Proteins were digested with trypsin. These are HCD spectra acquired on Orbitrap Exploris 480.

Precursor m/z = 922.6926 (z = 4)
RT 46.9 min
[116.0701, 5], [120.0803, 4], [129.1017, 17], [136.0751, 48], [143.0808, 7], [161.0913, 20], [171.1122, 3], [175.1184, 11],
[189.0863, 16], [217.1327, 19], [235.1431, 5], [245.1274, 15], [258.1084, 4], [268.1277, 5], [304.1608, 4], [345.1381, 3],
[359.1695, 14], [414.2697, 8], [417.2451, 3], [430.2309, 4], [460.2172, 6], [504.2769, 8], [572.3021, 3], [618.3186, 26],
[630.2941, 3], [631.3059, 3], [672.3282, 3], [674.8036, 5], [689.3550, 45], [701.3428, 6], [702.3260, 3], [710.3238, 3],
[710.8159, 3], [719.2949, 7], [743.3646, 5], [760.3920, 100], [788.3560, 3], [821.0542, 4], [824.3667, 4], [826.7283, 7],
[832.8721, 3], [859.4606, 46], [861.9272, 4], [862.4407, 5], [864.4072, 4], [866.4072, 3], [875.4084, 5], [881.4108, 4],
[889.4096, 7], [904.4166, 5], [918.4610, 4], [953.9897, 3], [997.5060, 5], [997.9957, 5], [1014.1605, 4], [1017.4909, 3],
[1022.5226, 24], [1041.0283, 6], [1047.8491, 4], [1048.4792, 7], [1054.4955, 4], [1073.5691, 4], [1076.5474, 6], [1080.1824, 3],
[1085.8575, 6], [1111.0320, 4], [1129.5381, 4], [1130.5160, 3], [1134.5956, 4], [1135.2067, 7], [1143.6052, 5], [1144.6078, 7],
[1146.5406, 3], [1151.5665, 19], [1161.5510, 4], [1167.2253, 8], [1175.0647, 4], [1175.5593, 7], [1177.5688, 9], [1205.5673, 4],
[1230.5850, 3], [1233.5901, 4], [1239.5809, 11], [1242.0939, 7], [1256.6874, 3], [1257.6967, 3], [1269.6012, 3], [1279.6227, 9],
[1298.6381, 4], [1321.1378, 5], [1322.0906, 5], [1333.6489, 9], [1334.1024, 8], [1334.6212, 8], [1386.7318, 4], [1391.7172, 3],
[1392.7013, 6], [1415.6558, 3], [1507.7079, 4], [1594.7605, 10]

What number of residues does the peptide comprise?
35 residues in total.

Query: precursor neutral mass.
It is 3686.741 Da, since (m/z − 1.00728) × 4 gives that value.

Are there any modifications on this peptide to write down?
The answer is no.

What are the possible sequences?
{"TSPFNTGSDGKIESDASSALKSDLQEYVAANSLER": "99%"}

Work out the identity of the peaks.
immonium F at 120.0803; immonium Y at 136.0751; int. AA at 143.0808; a2 at 161.0913; int. VA at 171.1122; y1 at 175.1184; b2 at 189.0863; int. PF-CO at 217.1327; int. PF at 245.1274; int. QE at 258.1084; b3-H2O at 268.1277; y2 at 304.1608; int. PFN at 359.1695; y3 at 417.2451; y8++ at 430.2309; int. PFNT at 460.2172; y4 at 504.2769; y5 at 618.3186; b6-H2O at 630.2941; y11-H2O++ at 631.3059; y6-NH3 at 672.3282; y6 at 689.3550; b14-H2O++ at 702.3260; y7-NH3 at 743.3646; y7 at 760.3920; y8 at 859.4606; y15++ at 861.9272; b26+++ at 889.4096; y16++ at 918.4610; y17++ at 953.9897; y18++ at 997.5060; y29+++ at 1014.1605; y9 at 1022.5226; y19++ at 1041.0283; y30+++ at 1047.8491; y20++ at 1076.5474; y31+++ at 1085.8575; y10 at 1151.5665; y33+++ at 1167.2253; y22++ at 1177.5688; b12 at 1205.5673; y23-NH3++ at 1233.5901; y23++ at 1242.0939; y11 at 1279.6227; y24++ at 1298.6381; b13 at 1334.6212; y12 at 1392.7013; y14 at 1594.7605

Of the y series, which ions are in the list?
y1, y2, y3, y4, y5, y6, y7, y8, y9, y10, y11, y12, y14, y15, y16, y17, y18, y19, y20, y22, y23, y24, y29, y30, y31 and y33.

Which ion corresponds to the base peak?
Identity of m/z 760.3920: y7 - the last 7 residues (AANSLER), charge 1+.